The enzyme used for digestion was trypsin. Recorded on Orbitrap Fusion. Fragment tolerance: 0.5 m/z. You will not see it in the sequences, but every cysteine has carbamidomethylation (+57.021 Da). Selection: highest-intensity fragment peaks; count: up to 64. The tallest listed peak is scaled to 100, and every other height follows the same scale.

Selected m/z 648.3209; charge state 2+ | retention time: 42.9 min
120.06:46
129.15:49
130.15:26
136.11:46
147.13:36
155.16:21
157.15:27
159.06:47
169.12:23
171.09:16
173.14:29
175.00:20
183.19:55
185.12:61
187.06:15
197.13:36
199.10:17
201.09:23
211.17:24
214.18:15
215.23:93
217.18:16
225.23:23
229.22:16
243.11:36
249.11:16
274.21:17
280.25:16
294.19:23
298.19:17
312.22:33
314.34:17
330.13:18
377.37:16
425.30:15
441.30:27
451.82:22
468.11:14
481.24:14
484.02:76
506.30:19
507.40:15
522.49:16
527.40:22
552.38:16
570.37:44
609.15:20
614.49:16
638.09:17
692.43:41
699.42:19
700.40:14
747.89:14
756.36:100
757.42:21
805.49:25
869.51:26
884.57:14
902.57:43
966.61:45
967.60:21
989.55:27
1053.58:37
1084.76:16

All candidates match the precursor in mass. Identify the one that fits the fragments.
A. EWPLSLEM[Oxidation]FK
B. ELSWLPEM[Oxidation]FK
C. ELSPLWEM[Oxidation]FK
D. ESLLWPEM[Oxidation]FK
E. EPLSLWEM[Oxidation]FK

Choice C (ELSPLWEM[Oxidation]FK).

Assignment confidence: secure, 99%
Peak assignments: 120.06 immonium F, 129.15 y1-18, 147.13 y1, 159.06 immonium W, 215.23 a2, 225.23 b2-18, 243.11 b2, 294.19 y2, 312.22 b3-18, 330.13 b3, 441.30 y3, 484.02 y7(2+), 527.40 y8(2+), 570.37 y4, 756.36 y5, 757.42 y5 13C, 869.51 y6, 966.61 y7, 967.60 y7 13C, 1053.58 y8